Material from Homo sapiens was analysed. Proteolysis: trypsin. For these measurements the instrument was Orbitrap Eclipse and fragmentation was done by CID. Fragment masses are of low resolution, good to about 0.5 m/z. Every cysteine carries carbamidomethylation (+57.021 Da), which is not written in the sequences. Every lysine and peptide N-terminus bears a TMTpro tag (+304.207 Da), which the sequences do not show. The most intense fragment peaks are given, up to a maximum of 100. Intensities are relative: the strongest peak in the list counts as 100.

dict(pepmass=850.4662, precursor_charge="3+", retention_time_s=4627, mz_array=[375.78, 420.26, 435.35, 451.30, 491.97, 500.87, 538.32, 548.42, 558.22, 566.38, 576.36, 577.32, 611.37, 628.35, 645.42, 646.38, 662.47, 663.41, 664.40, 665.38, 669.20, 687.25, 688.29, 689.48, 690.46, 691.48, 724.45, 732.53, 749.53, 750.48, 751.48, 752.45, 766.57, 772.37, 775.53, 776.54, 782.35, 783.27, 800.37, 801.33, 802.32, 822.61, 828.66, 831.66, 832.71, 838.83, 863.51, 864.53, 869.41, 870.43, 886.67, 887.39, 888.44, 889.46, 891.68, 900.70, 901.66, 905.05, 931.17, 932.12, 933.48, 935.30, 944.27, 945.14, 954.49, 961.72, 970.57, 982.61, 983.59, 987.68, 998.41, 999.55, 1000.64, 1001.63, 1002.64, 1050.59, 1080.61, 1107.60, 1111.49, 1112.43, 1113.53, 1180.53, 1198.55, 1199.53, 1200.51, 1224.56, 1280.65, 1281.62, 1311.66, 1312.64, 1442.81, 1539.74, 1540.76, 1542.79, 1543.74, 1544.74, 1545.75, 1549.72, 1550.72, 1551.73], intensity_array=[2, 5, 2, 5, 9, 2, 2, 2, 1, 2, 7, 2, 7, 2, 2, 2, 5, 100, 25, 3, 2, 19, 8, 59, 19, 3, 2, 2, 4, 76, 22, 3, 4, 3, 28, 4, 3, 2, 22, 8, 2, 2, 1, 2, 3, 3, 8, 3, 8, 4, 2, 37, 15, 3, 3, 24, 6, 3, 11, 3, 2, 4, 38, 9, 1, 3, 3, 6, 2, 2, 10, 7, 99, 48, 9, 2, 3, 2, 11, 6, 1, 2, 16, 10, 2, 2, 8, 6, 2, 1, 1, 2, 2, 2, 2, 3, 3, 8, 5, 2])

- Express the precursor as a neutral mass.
  Neutral mass: 2548.377 Da; formula: (m/z − 1.00728) × 3.

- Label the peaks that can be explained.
  451.30 → y1 +K
566.38 → y2 +D
663.41 → y3 +P
750.48 → y4 +S
863.51 → y5 +I
1107.60 → y7 +DE
1549.72 → y11
775.53 → y11²⁺
931.17 → y14²⁺ +PTI
576.36 → b3 +SAL
689.48 → b4 +L
887.39 → b6 +PT
1000.64 → b7 +I
1442.81 → b11
900.70 → b14²⁺ +DEI
944.27 → b15²⁺ +S
645.42 → y3-H2O
982.61 → b7-H2O
435.35 → a2
577.32 → b3 iso1
664.40 → y3 iso1
690.46 → b4 iso1
751.48 → y4 iso1
864.53 → y5 iso1
888.44 → b6 iso1
983.59 → b7-H2O iso1
1001.63 → b7 iso1
1550.72 → y11 iso1

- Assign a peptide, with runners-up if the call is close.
  1. SALLPTIPDTEDEISPDK - very strong, 99%

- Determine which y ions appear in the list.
  y1, y2, y3, y4, y5, y7, y11 and y14.

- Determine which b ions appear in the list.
  b3, b4, b6, b7, b11, b14 and b15.